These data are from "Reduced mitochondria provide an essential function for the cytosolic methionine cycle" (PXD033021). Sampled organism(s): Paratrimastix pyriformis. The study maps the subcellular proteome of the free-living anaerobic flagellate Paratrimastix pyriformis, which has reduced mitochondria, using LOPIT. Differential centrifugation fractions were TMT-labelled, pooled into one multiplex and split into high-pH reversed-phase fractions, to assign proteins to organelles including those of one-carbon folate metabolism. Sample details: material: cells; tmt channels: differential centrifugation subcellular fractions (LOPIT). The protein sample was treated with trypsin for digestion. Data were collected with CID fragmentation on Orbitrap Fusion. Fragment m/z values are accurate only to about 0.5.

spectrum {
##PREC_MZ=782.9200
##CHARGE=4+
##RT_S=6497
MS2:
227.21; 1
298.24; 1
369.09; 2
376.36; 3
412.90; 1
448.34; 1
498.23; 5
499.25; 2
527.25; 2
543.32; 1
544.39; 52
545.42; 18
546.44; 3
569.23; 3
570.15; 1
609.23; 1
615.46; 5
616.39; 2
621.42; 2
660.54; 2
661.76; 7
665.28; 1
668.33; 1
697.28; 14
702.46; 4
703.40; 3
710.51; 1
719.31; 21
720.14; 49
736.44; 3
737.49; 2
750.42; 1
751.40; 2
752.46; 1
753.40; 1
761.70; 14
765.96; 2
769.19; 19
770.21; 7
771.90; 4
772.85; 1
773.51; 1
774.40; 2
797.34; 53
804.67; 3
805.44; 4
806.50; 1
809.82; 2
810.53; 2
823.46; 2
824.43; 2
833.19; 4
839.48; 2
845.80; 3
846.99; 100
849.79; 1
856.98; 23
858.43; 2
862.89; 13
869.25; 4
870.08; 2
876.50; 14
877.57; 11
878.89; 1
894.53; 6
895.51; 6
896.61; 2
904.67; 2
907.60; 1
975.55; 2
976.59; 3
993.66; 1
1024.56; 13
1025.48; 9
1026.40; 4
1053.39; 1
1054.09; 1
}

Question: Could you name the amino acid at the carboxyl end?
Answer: Lysine, written K.

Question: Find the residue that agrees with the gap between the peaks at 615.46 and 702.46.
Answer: The difference is 87.00, which corresponds to serine (S), residue mass 87.03.

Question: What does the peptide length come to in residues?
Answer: 29 residues long.

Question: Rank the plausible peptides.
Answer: [TMT6plex]-APEPEAAEPEAAEAVPVPASAAAASAPAK[TMT6plex] [high, 99%]

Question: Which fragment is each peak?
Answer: 376.36 (y1) | 544.39 (y3) | 615.46 (y4) | 702.46 (y5) | 719.31 (y14^2+) | 769.19 (y15^2+) | 804.67 (y16^2+) | 869.25 (y17^2+) | 904.67 (y18^2+) | 1024.56 (b8) | 797.34 (b14^2+) | 545.42 (y3 iso1) | 616.39 (y4 iso1) | 1025.48 (b8 iso1)

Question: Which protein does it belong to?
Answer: RNA ligase, T4 RnlA family (PAPYR_1243, A0ABQ8USG6), residues 393 to 421.

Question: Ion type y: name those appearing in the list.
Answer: y1, y3, y4, y5, y14, y15, y16, y17 and y18.

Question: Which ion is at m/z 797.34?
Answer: At m/z 797.34: b14^2+, corresponding to the first 14 residues (APEPEAAEPEAAEA), charge 2+.